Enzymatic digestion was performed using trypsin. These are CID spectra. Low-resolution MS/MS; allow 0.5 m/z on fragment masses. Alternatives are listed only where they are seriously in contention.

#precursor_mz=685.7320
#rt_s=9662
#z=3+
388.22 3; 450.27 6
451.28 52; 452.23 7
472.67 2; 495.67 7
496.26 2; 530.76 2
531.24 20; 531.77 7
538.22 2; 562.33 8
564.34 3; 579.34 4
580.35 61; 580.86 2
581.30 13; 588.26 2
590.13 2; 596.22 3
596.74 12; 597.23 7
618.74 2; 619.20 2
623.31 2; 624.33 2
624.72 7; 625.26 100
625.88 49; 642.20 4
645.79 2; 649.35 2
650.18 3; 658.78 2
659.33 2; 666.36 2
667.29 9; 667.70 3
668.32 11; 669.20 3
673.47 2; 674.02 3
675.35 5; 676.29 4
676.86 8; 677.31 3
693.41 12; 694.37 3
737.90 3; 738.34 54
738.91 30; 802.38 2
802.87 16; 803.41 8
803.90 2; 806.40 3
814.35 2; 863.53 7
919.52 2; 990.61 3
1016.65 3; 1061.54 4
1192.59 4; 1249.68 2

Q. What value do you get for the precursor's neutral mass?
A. First m/z − 1.00728, then × 3: 2054.174 Da.

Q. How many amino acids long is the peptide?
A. 13 residues.

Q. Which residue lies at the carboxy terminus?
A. Lysine [K].

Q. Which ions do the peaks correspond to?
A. 451.28: y1, 452.23: y1 isotope, 531.24: b7(2+) or b2, 562.33: y2-18, 580.35: y2, 596.74: b8(2+), 625.26: b9(2+), 675.35: y3-18, 693.41: y3, 694.37: y3 isotope, 738.34: b11(2+), 802.87: b12(2+), 863.53: y5, 919.52: b5, 990.61: b6, 1061.54: b7, 1192.59: b8, 1249.68: b9

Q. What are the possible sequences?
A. (+304.21)-LLDIC(+57.02)AAMGLLEK(+304.21) (99%)

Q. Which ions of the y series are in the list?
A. y1, y2, y3 and y5.